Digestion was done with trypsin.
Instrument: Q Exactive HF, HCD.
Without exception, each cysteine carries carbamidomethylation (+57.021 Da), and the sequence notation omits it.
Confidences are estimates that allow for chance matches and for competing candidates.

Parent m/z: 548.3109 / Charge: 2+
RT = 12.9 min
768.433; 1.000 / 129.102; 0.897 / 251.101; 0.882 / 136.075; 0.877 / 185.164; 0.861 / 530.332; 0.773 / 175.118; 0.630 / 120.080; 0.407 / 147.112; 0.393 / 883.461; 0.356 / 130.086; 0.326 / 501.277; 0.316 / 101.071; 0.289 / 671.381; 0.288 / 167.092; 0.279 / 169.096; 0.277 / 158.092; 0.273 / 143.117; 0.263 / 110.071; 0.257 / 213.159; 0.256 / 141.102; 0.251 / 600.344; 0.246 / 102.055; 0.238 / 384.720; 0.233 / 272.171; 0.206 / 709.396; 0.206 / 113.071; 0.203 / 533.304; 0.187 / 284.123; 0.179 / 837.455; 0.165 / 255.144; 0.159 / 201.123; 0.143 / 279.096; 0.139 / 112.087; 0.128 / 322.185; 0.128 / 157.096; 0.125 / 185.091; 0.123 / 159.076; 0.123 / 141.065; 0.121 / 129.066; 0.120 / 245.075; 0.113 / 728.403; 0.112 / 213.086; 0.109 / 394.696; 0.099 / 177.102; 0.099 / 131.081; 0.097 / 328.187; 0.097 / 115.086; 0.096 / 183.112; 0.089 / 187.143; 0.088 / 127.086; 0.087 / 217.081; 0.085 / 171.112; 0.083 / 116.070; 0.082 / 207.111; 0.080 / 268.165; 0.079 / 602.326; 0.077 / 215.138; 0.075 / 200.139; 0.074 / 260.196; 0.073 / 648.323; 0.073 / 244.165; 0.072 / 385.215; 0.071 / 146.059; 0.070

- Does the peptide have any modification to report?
  No, there is none to report.

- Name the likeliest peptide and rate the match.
  IVDPAVTQPR
Confidence: 0.99

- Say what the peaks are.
  768.433 y7
185.164 a2
175.118 y1
883.461 y8
501.277 y4
101.071 immonium Q
671.381 y6
158.092 y1-NH3
213.159 b2
600.344 y5
384.720 y7²⁺
272.171 y2
284.123 DPA internal
255.144 y2-NH3
112.087 immonium R-NH3
328.187 b3
268.165 PAV internal

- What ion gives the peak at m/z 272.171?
  m/z 272.171 is due to y2, that is, the last 2 residues (PR), charge 1+.